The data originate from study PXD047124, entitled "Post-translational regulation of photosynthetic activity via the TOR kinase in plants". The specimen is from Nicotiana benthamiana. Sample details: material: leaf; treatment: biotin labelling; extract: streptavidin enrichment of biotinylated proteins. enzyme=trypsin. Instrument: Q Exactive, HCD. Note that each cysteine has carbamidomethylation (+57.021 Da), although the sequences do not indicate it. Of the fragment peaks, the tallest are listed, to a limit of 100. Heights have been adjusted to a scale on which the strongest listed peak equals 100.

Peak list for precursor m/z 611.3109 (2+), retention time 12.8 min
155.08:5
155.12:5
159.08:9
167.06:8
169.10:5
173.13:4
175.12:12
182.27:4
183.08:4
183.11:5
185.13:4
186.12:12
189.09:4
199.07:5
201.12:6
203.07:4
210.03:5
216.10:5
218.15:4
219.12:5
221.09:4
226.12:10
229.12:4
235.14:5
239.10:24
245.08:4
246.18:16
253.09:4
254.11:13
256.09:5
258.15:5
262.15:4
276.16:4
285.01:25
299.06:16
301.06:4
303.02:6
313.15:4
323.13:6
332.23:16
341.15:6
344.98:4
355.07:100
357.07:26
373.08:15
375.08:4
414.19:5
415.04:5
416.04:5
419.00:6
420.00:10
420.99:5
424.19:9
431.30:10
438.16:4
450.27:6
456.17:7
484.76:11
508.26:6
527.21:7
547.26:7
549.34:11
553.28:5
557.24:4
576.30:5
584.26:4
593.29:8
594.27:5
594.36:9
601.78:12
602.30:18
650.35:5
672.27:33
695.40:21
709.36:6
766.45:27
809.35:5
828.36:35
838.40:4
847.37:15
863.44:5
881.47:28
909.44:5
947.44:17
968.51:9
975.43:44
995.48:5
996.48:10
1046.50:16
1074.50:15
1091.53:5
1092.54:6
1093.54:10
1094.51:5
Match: (pyro)-QAASDATYVGKK (99%)
Modified residues: cyclisation to pyroglutamate on the N-terminus
Elemental formula: C53H84N14O19
Error: +2.9 ppm
Matched intensity: 23%
Bond coverage: 8 of 11
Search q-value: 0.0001
Precursor neutral mass: 1220.607 Da
Order not shown by the fragments: Q1-A2, G10-K12
What each peak is:
mz,ion
155.08,a2
183.08,b2
226.12,a3
254.11,b3
313.15,a4
323.13,b4-H2O
332.23,y3
341.15,b4
431.30,y4
438.16,b5-H2O
456.17,b5
484.76,y9(2+)
527.21,b6
594.36,y5
602.30,precursor-H2O(2+)
695.40,y6
766.45,y7
881.47,y8
968.51,y9
1093.54,y11-NH3